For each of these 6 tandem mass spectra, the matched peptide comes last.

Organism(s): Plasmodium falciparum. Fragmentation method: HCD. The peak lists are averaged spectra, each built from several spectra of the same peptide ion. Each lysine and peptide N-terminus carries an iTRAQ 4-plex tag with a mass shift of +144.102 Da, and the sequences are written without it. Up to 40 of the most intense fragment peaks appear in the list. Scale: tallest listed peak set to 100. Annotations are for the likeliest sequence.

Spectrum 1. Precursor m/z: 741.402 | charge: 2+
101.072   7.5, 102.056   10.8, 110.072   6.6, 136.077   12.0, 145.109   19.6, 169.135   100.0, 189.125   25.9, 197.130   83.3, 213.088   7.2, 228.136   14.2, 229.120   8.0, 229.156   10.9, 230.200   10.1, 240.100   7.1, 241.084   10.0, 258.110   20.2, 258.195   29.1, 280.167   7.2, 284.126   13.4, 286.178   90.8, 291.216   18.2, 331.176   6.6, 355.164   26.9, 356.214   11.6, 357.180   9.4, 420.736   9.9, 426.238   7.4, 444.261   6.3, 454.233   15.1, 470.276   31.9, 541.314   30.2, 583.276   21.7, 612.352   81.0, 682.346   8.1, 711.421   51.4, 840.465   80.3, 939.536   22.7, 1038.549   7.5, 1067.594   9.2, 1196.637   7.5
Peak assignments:
101.072 → imm Q
102.056 → imm E
145.109 → cleaved tag
169.135 → int PV-CO
189.125 → y2
197.130 → int PV
213.088 → int PD
228.136 → int VQ
229.120 → int VE
230.200 → a1
240.100 → int QE-H2O
258.110 → int QE
258.195 → b1
284.126 → int PDA
286.178 → y3
355.164 → int QEP
357.180 → int EVQ
454.233 → int VQEP
470.276 → b3
541.314 → b4
583.276 → int PDAAVE
612.352 → b5
711.421 → b6
840.465 → b7
939.536 → b8
1067.594 → b9
1196.637 → b10
Leading candidate: IPDAAVEVQEPVA, confident
Bonds covered: 10 of 12 | Residues whose order the peaks leave open: P2-D3, V12-A13

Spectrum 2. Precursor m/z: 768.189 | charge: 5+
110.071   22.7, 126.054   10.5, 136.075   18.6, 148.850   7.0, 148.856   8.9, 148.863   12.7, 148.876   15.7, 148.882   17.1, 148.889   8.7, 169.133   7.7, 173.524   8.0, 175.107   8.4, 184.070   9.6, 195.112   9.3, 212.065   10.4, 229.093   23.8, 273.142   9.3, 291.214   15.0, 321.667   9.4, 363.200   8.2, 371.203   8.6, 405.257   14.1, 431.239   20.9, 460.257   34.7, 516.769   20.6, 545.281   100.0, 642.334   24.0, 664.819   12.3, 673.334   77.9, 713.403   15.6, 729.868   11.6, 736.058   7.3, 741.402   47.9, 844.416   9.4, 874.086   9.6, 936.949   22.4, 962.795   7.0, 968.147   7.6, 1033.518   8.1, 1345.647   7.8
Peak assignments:
195.112 → int PP
229.093 → int NN
291.214 → y1
363.200 → int PPPA
405.257 → y2
431.239 → b3
460.257 → int PPPPA
516.769 → y7++
545.281 → b4
642.334 → b5
664.819 → y10-NH3++
673.334 → y10++
713.403 → a6
729.868 → y11++
741.402 → b6
936.949 → y15++
968.147 → y25+++
1345.647 → y10
Leading candidate: GTQNPVPPPPAPPLTNNQGENNIPTDNRNNENK, fairly confident
Bonds covered: 11 of 32 | Species: Plasmodium falciparum | Residues whose order the peaks leave open: G1-Q3, P9-Q18, G19-N22, P24-D26, N27-E31

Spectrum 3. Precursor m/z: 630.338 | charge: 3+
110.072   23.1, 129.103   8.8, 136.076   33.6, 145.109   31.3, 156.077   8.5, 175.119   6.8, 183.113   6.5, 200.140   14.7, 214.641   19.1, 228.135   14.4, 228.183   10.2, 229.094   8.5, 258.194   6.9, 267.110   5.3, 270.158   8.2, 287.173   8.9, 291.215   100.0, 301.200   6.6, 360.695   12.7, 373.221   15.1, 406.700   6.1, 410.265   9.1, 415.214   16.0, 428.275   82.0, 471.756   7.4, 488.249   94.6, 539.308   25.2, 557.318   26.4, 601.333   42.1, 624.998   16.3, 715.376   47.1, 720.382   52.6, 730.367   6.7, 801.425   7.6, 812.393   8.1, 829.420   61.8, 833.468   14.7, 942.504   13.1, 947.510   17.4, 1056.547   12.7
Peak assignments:
110.072 → imm H
136.076 → imm Y
145.109 → cleaved tag
200.140 → int IN-CO
214.641 → y2++
228.135 → int IN
229.094 → int NN
258.194 → b1
267.110 → int EH
270.158 → y3-H2O++
291.215 → y1
360.695 → y4++
373.221 → b2
410.265 → y2-H2O
428.275 → y2
488.249 → b3
539.308 → y3-H2O
557.318 → y3
601.333 → b4
715.376 → b5
720.382 → y4
801.425 → a6
812.393 → b6-NH3
829.420 → b6
833.468 → y5
942.504 → b7
947.510 → y6
1056.547 → b8
Leading candidate: IDDINNLNIYEHK, confident
Bonds covered: 12 of 12 | Species: Plasmodium falciparum | Residues whose order the peaks leave open: none

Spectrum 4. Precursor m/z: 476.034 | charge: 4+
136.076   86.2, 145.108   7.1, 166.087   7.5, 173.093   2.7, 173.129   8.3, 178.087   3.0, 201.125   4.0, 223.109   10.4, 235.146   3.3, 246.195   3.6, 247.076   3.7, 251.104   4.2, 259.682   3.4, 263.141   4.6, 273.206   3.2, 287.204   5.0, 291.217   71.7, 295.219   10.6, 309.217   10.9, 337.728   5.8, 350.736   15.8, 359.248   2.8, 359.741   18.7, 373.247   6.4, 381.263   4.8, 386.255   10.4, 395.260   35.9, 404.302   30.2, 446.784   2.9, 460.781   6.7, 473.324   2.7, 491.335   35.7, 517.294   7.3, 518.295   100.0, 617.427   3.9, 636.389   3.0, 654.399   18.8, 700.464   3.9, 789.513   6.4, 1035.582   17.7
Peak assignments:
136.076 → imm Y
145.108 → cleaved tag
173.093 → int TA
173.129 → int TV-CO
201.125 → int TV
223.109 → int YS-CO
235.146 → int VY-CO
247.076 → int MD
251.104 → int YS
259.682 → b2++
263.141 → int VY
273.206 → y1-H2O
291.217 → y1
309.217 → b3++
350.736 → b4-H2O++
359.741 → b4++
386.255 → b5-H2O++
395.260 → b5++
404.302 → y2
460.781 → b6++
473.324 → y3-H2O
491.335 → y3
518.295 → b7++
617.427 → b3
636.389 → y4-H2O
654.399 → y4
700.464 → b4-H2O
789.513 → b5
1035.582 → b7
Leading candidate: KTVTAMDIVYSLK, confident
Bonds covered: 10 of 12 | Residues whose order the peaks leave open: K1-T2, I8-V9

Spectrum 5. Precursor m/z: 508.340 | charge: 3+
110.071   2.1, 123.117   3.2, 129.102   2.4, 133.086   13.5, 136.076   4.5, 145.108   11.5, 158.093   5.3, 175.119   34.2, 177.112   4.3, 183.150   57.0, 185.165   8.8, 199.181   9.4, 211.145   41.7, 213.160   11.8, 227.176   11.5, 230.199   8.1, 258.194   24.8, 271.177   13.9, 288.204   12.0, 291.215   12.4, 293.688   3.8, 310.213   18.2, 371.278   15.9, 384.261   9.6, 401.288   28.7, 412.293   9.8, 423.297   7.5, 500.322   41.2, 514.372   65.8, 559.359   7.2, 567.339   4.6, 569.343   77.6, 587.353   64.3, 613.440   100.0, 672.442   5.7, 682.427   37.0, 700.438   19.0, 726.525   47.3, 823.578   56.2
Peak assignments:
145.108 → cleaved tag
158.093 → y1-NH3
175.119 → y1
183.150 → int IP-CO
185.165 → int LV-CO
199.181 → int IL-CO
211.145 → int IP
213.160 → int LV
227.176 → int IL
230.199 → a1
258.194 → b1
271.177 → y2-NH3
288.204 → y2
310.213 → int PLV
371.278 → b2
384.261 → y3-NH3
401.288 → y3
412.293 → y7++
423.297 → int IPLV
500.322 → b3
514.372 → y4
559.359 → a4
569.343 → b4-H2O
587.353 → b4
613.440 → y5
672.442 → a5
682.427 → b5-H2O
700.438 → b5
726.525 → y6
823.578 → y7
Leading candidate: LLESIPLVILLR, confident
Bonds covered: 11 of 11 | Residues whose order the peaks leave open: none

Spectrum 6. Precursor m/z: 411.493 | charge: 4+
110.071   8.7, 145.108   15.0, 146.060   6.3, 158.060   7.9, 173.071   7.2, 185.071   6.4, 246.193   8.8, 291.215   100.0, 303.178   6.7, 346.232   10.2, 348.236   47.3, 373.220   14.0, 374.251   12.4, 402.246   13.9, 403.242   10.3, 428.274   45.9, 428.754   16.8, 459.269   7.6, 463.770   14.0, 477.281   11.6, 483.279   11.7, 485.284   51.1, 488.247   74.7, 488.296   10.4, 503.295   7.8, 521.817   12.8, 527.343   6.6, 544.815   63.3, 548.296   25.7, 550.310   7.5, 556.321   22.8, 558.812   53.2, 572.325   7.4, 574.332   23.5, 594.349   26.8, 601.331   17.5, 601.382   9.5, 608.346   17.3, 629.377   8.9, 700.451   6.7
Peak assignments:
110.071 → imm H
145.108 → cleaved tag
291.215 → y1
373.220 → b2
428.274 → y2
428.754 → b6++
463.770 → y6-NH3++
477.281 → b7++
488.247 → b3
521.817 → y7++
527.343 → y3
558.812 → b8++
601.331 → b4
608.346 → b9++
Leading candidate: LDDLVRPYVHK, confident
Bonds covered: 8 of 10 | Residues whose order the peaks leave open: L1-D2, V5-R6